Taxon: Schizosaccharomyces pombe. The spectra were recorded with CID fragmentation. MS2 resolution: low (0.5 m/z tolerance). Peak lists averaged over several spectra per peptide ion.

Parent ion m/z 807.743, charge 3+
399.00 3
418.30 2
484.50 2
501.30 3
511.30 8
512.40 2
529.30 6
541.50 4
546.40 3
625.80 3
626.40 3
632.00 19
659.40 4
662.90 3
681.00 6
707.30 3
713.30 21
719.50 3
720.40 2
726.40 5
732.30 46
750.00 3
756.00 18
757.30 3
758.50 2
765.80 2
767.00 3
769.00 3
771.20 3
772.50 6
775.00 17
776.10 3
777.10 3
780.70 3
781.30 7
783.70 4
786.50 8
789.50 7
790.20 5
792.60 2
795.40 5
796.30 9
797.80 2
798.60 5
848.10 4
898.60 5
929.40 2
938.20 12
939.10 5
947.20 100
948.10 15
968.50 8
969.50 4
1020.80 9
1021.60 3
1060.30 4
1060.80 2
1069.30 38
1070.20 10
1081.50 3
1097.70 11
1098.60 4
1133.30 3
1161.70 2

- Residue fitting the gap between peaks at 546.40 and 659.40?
  Spacing 113.00 -> leucine or isoleucine (L/I), residue mass 113.08.

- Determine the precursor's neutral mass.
  (m/z − 1.00728) × 3 = 2420.207 Da.

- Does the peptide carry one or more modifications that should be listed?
  No, there is none to report.

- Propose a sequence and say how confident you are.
  1. VGAGPFPTEQLNEIGDHLQSVGR, probability 0.99

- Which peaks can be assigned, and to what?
  y4 418.30 | b6-H2O 511.30 | b6-H2O isotope 512.40 | y5 546.40 | b7 626.40 | y17+++ 632.00 | y6 659.40 | y19+++ 713.30 | y20+++ 732.30 | b15++ or y21+++ 756.00 | y22+++ or y14-NH3++ 775.00 | y7 796.30 | y15++ 848.10 | y16++ 898.60 | y17-H2O++ or b18++ 938.20 | y17++ 947.20 | y9 968.50 | y9 isotope 969.50 | y18++ 1020.80 | y19++ 1069.30 | y10 1081.50 | y20++ or b11 1097.70 | y22++ 1161.70

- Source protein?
  Adenylosuccinate synthetase (ade2, Q02787), residues 282 to 304.

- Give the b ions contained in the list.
  b7.

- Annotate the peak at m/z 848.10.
  That's y15++ at m/z 848.10, in other words the last 15 residues (EQLNEIGDHLQSVGR), charge 2+.